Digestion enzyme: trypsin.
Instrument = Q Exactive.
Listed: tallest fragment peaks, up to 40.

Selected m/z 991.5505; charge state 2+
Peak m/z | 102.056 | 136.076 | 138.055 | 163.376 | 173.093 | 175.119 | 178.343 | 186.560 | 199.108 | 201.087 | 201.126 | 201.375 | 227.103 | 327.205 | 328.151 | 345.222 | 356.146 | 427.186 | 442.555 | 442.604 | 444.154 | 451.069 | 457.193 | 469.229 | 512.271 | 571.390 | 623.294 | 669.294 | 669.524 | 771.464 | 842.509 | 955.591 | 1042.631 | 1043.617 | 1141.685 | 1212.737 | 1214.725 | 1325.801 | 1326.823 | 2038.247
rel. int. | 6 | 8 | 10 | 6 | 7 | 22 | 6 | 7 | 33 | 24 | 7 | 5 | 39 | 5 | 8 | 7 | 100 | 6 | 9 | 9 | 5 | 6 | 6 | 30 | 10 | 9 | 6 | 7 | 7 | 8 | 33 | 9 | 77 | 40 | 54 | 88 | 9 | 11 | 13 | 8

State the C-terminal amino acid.
R, arginine.

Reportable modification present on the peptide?
The answer is no.

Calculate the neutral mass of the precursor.
It is 1981.086 Da, since (m/z − 1.00728) × 2 gives that value.

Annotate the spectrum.
PEE internal = 356.146, y12 = 1212.737, y10 = 1042.631, y11 = 1141.685, PE internal = 227.103, TP internal = 199.108, y8 = 842.509, PEEI internal = 469.229, b2 = 201.087, y1 = 175.119, y13 = 1325.801, y5 = 571.390, y9 = 955.591, ETP internal = 328.151, y7 = 771.464, y3 = 345.222, a2 = 173.093, ETPE internal = 457.193, imm E = 102.056

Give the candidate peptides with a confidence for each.
AETPEEIAVSIAAELIAVR (99%)

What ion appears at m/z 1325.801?
The ion y13 gives the peak at m/z 1325.801; it corresponds to the last 13 residues (IAVSIAAELIAVR), charge 1+.

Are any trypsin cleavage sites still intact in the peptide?
There are none.